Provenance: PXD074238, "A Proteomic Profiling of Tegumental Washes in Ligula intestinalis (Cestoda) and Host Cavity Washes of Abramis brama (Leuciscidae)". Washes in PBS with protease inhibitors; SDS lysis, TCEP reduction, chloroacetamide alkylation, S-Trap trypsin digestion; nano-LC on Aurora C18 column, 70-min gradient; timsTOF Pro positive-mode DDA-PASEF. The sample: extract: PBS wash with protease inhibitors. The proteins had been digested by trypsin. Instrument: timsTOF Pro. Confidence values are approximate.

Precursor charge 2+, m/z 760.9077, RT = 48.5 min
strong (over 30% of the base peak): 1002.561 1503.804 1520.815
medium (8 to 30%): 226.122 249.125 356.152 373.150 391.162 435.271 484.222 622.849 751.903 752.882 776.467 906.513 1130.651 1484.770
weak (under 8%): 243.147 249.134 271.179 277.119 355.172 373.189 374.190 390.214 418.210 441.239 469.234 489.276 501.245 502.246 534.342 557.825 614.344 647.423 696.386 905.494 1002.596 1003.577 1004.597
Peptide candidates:
* EFNKPEEIVFLR (high, 99%)
Modifications: none
Elemental formula: C71H109N17O20
Calculated monoisotopic mass: 1519.8035 Da
Share of listed intensity explained: 66%
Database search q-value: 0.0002
Neutral mass: 1519.801 Da
Order not shown by the fragments: F10-R12
Identified fragments: 243.147: int NK, 249.125: a(2), 271.179: y(2)-17, 277.119: b(2), 373.150: b(3)-18, 390.214: int FNK, 391.162: b(3), 435.271: y(3), 501.245: b(4)-18, 534.342: y(4), 614.344: y(10)-17(2+), 622.849: y(10)(2+), 647.423: y(5), 696.386: y(11)(2+), 751.903: prec-18(2+), 776.467: y(6), 905.494: y(7), 1002.561: y(8), 1130.651: y(9), 1520.815: prec